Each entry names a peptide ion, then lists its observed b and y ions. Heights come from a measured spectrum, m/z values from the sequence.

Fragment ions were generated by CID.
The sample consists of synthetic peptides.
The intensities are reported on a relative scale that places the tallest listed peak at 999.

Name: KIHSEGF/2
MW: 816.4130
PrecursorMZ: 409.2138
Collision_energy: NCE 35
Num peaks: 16
166.086 549 y1
223.108 519 y2
233.642 20 b4²⁺
242.186 110 b2
288.624 40 y5²⁺
298.164 100 b5²⁺
326.674 380 b6²⁺
345.166 30 y6²⁺
352.150 140 y3
379.245 999 b3
439.182 410 y4
466.277 90 b4
576.241 430 y5
595.320 320 b5
652.341 290 b6
689.325 100 y6

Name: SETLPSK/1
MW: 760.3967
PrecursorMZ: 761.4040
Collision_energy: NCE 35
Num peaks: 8
217.082 20 b2
234.145 40 y2
318.130 50 b3
331.198 999 y3
431.214 30 b4
444.282 50 y4
545.329 300 y5
615.298 10 b6

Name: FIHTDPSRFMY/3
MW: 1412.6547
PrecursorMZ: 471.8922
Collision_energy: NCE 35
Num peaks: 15
182.081 180 y1
307.650 100 b5²⁺
308.649 30 y4²⁺
356.177 10 b6²⁺
398.219 10 b3
399.693 10 b7²⁺
400.692 120 y6²⁺
460.190 50 y3
477.743 20 b8²⁺
551.277 200 b9²⁺
577.258 20 y9²⁺
614.293 80 b5
616.798 999 b10²⁺
703.323 10 y5
800.376 50 y6

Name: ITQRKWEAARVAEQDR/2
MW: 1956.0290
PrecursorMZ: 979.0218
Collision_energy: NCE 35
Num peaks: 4
891.966 999 b15²⁺
942.516 58 b7
1539.839 38 b13
1782.925 230 b15